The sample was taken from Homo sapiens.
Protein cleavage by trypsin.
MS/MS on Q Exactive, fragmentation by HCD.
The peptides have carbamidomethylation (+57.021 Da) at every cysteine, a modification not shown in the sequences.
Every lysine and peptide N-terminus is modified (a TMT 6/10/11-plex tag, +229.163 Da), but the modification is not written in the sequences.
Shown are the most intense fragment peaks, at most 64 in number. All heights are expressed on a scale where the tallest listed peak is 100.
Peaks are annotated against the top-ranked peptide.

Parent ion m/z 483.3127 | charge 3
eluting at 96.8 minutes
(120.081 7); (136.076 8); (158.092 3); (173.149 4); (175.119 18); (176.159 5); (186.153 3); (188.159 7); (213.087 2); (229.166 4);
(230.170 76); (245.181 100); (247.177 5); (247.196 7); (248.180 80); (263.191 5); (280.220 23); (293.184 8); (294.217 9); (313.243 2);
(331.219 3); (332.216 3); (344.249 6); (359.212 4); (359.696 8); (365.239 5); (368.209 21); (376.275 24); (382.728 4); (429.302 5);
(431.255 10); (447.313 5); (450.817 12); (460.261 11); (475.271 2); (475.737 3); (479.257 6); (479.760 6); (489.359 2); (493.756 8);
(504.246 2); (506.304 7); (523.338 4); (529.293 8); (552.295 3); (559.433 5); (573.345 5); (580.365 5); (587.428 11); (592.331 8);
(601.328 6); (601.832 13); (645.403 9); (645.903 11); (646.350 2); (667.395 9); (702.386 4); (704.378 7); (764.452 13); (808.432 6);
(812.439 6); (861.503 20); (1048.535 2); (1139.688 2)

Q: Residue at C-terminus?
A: Lysine (K).

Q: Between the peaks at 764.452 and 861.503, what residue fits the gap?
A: The spacing of 97.051 matches proline (P), whose residue mass is 97.053.

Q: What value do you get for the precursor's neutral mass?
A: 1446.916 Da [(m/z − 1.00728) × 3].

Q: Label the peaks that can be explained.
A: {"376.275": "y1", "523.338": "y2", "580.365": "y3", "667.395": "y4", "764.452": "y5", "382.728": "y5^2", "861.503": "y6", "431.255": "y6^2", "587.428": "b1", "294.217": "b1^2", "559.433": "a1", "120.081": "imm F", "230.170": "cleaved tag"}

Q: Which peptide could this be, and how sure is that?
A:
1. KPPSGFK - confident

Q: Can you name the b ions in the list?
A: b1.

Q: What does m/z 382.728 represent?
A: The peak at m/z 382.728 is the ion y5^2, which here means the last 5 residues (PSGFK), charge 2+.

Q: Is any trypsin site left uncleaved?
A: None present.